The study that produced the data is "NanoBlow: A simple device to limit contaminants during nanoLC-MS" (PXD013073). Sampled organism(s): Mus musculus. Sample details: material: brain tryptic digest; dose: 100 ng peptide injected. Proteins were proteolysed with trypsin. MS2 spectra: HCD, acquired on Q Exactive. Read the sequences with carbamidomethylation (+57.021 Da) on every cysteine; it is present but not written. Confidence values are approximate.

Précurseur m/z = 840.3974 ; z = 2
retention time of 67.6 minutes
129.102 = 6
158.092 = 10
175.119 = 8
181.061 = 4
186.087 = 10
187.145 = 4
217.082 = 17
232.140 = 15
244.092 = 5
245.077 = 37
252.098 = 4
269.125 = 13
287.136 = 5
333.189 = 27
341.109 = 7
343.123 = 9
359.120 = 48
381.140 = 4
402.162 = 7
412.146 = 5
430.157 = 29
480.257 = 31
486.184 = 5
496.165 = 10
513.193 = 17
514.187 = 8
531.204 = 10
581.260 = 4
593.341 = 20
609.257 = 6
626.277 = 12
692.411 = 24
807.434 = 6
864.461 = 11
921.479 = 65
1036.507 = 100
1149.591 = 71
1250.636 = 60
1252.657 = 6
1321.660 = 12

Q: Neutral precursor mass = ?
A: 1678.780 Da, i.e. (m/z − 1.00728) × 2.

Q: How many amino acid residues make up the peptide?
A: Peptide length = 16 residues.

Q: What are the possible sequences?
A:
1. DENATLDGGDVLFTGR (0.99)

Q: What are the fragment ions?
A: y10 = 1036.507, y11 = 1149.591, y9 = 921.479, y12 = 1250.636, b3 = 359.120, b2 = 245.077, y4 = 480.257, b4 = 430.157, y3 = 333.189, y6 = 692.411, y5 = 593.341, b5-18 = 513.193, a2 = 217.082, y2 = 232.140, internal NAT-18 = 269.125, b6-18 = 626.277, y8 = 864.461, b5 = 531.204, internal NA = 186.087, y1-17 = 158.092, y1 = 175.119, a4 = 402.162, b3-18 = 341.109, y7 = 807.434, internal EN = 244.092, internal NAT = 287.136, b4-18 = 412.146

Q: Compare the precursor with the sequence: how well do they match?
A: Error +0.2 ppm vs. calculated m/z 840.3972.